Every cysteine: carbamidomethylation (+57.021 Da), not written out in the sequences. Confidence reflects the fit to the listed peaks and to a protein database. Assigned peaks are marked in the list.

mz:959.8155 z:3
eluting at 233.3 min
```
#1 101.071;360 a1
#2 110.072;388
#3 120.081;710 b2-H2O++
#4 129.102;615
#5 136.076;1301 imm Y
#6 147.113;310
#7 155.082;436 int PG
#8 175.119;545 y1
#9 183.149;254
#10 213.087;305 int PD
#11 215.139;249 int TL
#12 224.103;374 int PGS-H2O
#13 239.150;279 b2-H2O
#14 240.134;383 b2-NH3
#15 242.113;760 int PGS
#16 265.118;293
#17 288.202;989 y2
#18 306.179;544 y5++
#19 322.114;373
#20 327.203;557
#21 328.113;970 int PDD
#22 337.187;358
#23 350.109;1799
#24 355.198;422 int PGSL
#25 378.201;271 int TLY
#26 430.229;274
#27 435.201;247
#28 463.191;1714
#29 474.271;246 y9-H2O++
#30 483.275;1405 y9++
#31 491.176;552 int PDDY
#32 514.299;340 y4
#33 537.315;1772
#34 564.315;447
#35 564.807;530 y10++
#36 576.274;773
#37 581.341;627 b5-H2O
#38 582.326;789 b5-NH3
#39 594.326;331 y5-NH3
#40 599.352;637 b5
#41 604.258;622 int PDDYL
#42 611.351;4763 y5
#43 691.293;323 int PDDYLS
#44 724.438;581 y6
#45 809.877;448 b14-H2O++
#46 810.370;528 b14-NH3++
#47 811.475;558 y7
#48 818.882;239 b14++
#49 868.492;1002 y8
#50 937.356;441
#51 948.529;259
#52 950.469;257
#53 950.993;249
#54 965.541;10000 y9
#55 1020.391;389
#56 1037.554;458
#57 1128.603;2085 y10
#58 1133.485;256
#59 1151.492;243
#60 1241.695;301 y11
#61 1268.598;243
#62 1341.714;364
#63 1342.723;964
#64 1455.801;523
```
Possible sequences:
- QKQTLPDDYLSMDTLYPGSLPPELR, probability 0.99
Elemental formula: C128H201N31O42S
Precursor error: -0.7 ppm
Protein: Leucine-rich repeat-containing protein 37B (LRRC37B, Q96QE4)
Protein's organism: Homo sapiens

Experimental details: The sample comes from Homo sapiens. Sample details: material: ejaculated spermatozoa. The proteins were cleaved with trypsin. Peptides were fragmented with HCD.